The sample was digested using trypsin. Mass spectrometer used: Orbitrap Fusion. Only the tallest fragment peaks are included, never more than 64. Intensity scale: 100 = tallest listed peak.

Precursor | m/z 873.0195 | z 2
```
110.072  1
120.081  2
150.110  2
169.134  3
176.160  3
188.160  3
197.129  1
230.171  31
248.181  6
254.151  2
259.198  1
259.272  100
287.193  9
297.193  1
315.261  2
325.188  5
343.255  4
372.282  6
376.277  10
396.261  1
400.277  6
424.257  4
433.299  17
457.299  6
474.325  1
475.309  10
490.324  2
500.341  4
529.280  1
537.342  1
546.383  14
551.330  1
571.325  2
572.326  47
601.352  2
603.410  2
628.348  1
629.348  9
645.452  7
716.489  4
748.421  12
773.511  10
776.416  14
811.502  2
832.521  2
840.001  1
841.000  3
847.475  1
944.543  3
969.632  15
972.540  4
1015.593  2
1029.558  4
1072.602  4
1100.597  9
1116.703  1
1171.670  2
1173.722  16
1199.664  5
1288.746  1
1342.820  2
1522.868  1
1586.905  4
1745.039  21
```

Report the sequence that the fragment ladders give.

The neutral mass calculated from the precursor m/z 873.0195 and charge 2+ is 1744.024 Da.

The y ladder begins at 19.018 (water plus a proton) and is read from the C-terminus:
y1 376.277: +357.259 = K(+229.16)
y2 433.299: +57.022 = G
y3 546.383: +113.084 = L/I
y4 645.452: +99.069 = V
y5 716.489: +71.037 = A
y6 773.511: +57.022 = G
y8 969.632: +196.121 = a gap, perhaps P + V
y9 1116.703: +147.071 = F
y10 1173.722: +57.019 = G
y11 1288.746: +115.024 = perhaps D
From the final y ion to the full peptide (MH+): 456.29 = a gap, perhaps A + R, or L/I + N, or Q + V, after taking off the terminal +229.16

b ions, from the N-terminus, starting at a proton (1.007):
b1 287.193: +286.186 = G with the terminal +229.16
b2 400.277: +113.084 = L/I
b3 457.299: +57.022 = G
b4 572.326: +115.027 = perhaps D
b5 629.348: +57.022 = G
b6 776.416: +147.068 = F
b8 972.540: +196.124 = a gap, perhaps P + V
b9 1029.558: +57.018 = G
b10 1100.597: +71.039 = A
b11 1199.664: +99.067 = V
Delta mass, final b ion to full peptide (MH+ minus water): 527.36 = an unread stretch

The steps fix [+229.1629]-GLG[gap 115.027]GF[gap 196.124]GAVLGK[+229.1629], where a mass stands for residues that they leave open. L = Leu or Ile.

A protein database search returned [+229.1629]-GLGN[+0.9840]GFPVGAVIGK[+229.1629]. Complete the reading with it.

N[+0.9840] accounts for the 115.027 gap (calc. 115.027).
PV accounts for the 196.124 gap (calc. 196.121).
The whole peptide comes to 1744.029 Da, against 1744.024 measured.

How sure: almost certain, 99%
Fragment assignments: 572.33 = b4, 230.17 = intact tag, 1745.04 = precursor, 433.30 = y2, 1173.72 = y10, 969.63 = y8, 776.42 = b6, 546.38 = y3, 748.42 = a6, 773.51 = y6, 376.28 = y1, 629.35 = b5, 1100.60 = b10, 287.19 = b1, 645.45 = y4, 457.30 = b3, 400.28 = b2, 372.28 = a2, 325.19 = internal PVGA, 1199.66 = b11, 716.49 = y5, 972.54 = b8, 424.26 = internal PVGAV, 1029.56 = b9, 1072.60 = a10, 944.54 = a8, 169.13 = internal PV-CO, 254.15 = internal PVG, 601.35 = a5, 120.08 = imm F, 1171.67 = a11, 259.20 = a1, 1116.70 = y9, 537.34 = internal PVGAVI, 1288.75 = y11, 197.13 = internal PV